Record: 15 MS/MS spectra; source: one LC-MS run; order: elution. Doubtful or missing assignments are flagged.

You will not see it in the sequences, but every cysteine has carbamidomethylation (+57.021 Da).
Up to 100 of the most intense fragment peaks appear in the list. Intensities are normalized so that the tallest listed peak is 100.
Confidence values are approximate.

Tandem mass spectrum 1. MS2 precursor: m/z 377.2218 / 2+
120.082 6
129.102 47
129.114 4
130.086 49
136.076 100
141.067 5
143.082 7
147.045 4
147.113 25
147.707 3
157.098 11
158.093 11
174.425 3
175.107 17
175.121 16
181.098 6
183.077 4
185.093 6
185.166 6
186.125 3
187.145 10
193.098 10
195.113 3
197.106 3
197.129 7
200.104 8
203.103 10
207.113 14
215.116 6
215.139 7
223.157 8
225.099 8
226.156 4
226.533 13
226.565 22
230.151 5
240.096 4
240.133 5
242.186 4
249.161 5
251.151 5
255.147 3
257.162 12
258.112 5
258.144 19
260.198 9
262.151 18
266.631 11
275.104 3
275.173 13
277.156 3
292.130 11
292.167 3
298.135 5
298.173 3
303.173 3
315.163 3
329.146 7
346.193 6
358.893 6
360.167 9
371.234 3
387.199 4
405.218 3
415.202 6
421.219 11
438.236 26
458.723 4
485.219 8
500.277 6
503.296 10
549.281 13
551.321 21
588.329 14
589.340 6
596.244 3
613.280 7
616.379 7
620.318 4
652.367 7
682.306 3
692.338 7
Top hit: no peptide assigned
Observed mass: 752.429 Da

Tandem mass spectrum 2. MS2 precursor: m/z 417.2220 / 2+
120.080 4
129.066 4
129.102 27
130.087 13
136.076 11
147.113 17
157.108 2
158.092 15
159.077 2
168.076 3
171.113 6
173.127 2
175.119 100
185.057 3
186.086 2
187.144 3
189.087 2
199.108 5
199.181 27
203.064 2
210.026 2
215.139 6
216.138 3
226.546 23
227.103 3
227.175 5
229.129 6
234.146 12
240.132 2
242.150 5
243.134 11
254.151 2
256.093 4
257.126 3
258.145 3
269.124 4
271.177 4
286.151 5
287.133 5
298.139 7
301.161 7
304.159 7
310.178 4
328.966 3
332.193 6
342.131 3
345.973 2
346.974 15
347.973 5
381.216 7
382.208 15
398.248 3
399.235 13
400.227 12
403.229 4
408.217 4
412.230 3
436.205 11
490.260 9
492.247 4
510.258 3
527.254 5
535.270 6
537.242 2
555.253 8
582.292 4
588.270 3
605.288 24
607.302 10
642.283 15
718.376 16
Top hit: QGLVSDSK, 0.75
Observed mass: 832.429 Da
Annotated peaks:
mz,ion
129.102,y1-18
147.113,y1
158.092,a2
130.087,y1-17
234.146,y2
436.205,y4
381.216,b4-17
535.270,y5
271.177,a3
582.292,b6-18
408.217,prec-18^2
168.076,b2-18
216.138,y2-18
186.086,b2

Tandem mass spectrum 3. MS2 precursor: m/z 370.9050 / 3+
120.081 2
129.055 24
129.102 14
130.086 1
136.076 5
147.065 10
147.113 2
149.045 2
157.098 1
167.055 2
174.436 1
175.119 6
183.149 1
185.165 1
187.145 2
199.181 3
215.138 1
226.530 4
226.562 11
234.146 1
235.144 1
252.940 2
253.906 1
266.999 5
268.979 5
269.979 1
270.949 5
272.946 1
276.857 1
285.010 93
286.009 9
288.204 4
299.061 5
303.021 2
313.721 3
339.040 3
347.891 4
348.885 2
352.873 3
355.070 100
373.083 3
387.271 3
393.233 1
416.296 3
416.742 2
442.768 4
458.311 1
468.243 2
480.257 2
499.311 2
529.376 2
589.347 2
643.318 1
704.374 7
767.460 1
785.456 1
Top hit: LLVGRLPQSK, 0.85
Modifications: none
Elemental formula: C50H91N15O13
Calculated mass: 1109.6921 Da
Observed mass: 1109.693 Da
Annotated peaks:
mz,ion
129.102,y1-18
442.768,y8^2
199.181,a2
499.311,y9^2
147.113,y1
234.146,y2
393.233,y7^2
785.456,y7
130.086,y1-17
767.460,y7-18
Probable second peptide in the scan: IYKDMAVIR, charge 3, m/z 370.21; its peaks: y1 175.119, y2 288.204, y3 387.271, y4 458.311, y5 589.347, y6 704.374

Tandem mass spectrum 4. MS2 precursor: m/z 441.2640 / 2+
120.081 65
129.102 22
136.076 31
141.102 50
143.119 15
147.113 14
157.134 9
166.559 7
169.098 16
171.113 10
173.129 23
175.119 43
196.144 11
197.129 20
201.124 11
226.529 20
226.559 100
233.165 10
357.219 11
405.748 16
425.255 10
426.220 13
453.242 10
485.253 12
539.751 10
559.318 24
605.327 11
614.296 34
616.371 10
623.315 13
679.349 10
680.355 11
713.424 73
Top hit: APPTINLR, 0.65
Observed mass: 880.513 Da
Annotated peaks:
mz,ion
713.424,y6
141.102,a2
175.119,y1
405.748,y7^2
169.098,b2
357.219,y6^2
616.371,y5

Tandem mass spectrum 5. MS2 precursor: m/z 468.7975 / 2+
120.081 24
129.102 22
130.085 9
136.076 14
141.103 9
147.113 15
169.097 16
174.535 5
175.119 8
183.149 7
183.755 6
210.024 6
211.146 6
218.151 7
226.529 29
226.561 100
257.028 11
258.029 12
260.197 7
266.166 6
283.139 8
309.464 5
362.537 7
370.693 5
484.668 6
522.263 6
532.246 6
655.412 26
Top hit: APLPGQIIK, 0.85
Modifications: none
Elemental formula: C44H77N11O11
Calculated mass: 935.5804 Da
Observed mass: 935.580 Da
Annotated peaks:
mz,ion
655.412,y6
129.102,y1-18
169.097,b2
147.113,y1
141.103,a2
130.085,y1-17
283.139,int. PGQ
260.197,y2

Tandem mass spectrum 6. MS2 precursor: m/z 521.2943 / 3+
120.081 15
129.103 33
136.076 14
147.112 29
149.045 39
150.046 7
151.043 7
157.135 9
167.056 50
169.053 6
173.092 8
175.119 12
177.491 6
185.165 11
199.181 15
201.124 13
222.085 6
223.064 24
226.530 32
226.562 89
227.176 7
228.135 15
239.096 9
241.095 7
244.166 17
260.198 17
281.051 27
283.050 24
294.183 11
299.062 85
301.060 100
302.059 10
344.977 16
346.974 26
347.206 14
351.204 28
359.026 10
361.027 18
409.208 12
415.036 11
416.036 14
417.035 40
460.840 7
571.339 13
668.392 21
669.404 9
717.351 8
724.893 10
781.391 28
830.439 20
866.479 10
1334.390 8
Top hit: IDGRPGANLPPVDLK, 0.90
Modifications: none
Elemental formula: C69H116N20O21
Calculated mass: 1560.8624 Da
Protein match: Pyruvate carboxylase (FOMPIDRAFT_1023509, S8FHS0)
Observed mass: 1560.861 Da
Annotated peaks:
mz,ion
129.103,y1-18
147.112,y1
781.391,b8
668.392,y6
260.198,y2
571.339,y5
201.124,a2
724.893,y14^2

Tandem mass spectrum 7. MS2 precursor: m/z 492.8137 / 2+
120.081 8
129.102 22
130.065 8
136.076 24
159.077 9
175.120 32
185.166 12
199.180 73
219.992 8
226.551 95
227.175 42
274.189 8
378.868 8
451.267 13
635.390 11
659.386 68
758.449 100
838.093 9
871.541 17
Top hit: ILVGTNLVR, 0.95
Modifications: none
Elemental formula: C44H81N13O12
Calculated mass: 983.6128 Da
Observed mass: 983.613 Da
Annotated peaks:
mz,ion
758.449,y7
199.180,a2
659.386,y6
227.175,b2
175.120,y1
871.541,y8
159.077,int. GT
274.189,y2

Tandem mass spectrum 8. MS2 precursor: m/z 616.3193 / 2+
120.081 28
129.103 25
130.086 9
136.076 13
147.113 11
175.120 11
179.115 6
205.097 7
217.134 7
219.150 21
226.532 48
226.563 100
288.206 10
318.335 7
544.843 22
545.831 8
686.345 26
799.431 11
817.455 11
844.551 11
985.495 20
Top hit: VFGEIGPEDIR, 0.95
Modifications: none
Elemental formula: C55H86N14O18
Calculated mass: 1230.6245 Da
Protein match: F-box domain-containing protein (FOMPIDRAFT_151623, S8DT08)
Observed mass: 1230.624 Da
Annotated peaks:
mz,ion
120.081,F immonium
686.345,y6
219.150,a2
985.495,y9
799.431,y7
175.120,y1
288.206,y2

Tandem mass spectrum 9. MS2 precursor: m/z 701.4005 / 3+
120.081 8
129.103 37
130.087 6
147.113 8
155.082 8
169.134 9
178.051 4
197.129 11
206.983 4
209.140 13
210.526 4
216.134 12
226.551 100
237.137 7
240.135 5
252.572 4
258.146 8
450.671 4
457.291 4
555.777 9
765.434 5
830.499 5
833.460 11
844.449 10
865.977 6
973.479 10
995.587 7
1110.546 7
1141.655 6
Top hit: HVLSEKPVAPDVASGLELIK, 0.85
Modifications: none
Elemental formula: C95H160N24O29
Calculated mass: 2101.1783 Da
Observed mass: 2101.180 Da
Annotated peaks:
mz,ion
129.103,y1-18
209.140,a2
833.460,y16^2
147.113,y1
237.137,b2
130.087,y1-17
1141.655,y11
830.499,y8

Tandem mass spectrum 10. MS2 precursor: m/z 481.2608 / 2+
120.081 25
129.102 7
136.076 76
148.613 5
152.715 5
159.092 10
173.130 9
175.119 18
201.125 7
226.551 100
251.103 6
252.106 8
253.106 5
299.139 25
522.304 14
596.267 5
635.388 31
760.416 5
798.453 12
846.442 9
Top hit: YYLTFVR, 0.90
Modifications: none
Elemental formula: C48H68N10O11
Calculated mass: 960.5069 Da
Protein match: mRNA 3'-end-processing protein RNA14 (FOMPIDRAFT_1163712, S8FN90)
Observed mass: 960.507 Da
Annotated peaks:
mz,ion
136.076,Y immonium
635.388,y5
120.081,F immonium
299.139,a2
175.119,y1
522.304,y4
798.453,y6

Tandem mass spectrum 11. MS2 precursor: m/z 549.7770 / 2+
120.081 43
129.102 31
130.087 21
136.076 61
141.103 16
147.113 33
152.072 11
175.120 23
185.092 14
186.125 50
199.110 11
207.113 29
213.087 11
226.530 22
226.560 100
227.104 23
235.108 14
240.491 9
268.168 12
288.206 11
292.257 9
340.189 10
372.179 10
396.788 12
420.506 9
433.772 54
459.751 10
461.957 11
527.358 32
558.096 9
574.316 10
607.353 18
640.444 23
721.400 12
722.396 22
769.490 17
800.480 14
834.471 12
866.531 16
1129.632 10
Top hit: no peptide assigned
Observed mass: 1097.539 Da

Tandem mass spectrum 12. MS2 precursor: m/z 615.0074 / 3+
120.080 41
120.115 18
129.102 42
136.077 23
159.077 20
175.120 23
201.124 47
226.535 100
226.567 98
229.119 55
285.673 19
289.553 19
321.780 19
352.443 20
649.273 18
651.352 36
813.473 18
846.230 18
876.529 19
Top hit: none found
Observed mass: 1842.000 Da

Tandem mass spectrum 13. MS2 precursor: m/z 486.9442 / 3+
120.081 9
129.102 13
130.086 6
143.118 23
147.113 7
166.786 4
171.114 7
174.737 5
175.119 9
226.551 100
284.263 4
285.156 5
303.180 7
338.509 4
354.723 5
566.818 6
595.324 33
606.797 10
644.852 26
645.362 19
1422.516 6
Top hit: GLVGNIIGRFEQR, 0.90
Modifications: none
Elemental formula: C64H107N21O18
Calculated mass: 1457.8103 Da
Observed mass: 1457.811 Da
Annotated peaks:
mz,ion
595.324,y10^2
644.852,y11^2
143.118,a2
175.119,y1
120.081,F immonium
303.180,y2
171.114,b2
566.818,y9^2
285.156,int. GNI

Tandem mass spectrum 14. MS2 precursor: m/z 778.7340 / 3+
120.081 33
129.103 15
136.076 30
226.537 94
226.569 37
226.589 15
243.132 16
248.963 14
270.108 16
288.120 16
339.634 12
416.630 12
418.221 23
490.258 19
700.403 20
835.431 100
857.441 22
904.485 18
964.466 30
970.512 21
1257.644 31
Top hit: ADTLGSGKIDLADIEPFTSVER, 0.60
Observed mass: 2333.180 Da
Annotated peaks:
mz,ion
835.431,y7
120.081,F immonium
1257.644,b13
964.466,y8
418.221,y7^2
490.258,y4
288.120,b3
270.108,b3-18
243.132,int. IE

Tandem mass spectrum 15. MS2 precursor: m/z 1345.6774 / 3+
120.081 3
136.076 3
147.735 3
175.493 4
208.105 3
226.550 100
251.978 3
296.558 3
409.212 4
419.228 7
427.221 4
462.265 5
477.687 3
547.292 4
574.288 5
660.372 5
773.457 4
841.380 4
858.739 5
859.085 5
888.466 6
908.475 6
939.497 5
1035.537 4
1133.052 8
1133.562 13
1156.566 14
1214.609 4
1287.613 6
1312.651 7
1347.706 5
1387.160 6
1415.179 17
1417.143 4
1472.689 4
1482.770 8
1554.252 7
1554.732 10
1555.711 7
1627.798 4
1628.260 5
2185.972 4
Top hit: ISLSDDAPEPKPAEDEVLVEVFTAGLNYFDILQSQGK, 0.60
Observed mass: 4034.010 Da
Annotated peaks:
mz,ion
1482.770,y13
1312.651,y11
419.228,y4
888.466,y8
660.372,y6
1035.537,y9
547.292,y5
773.457,y7
120.081,F immonium
136.076,Y immonium

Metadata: The origin of the sample is Fomitopsis pinicola. Proteolysis: trypsin. The experiment used Orbitrap Exploris 480 as its mass spectrometer.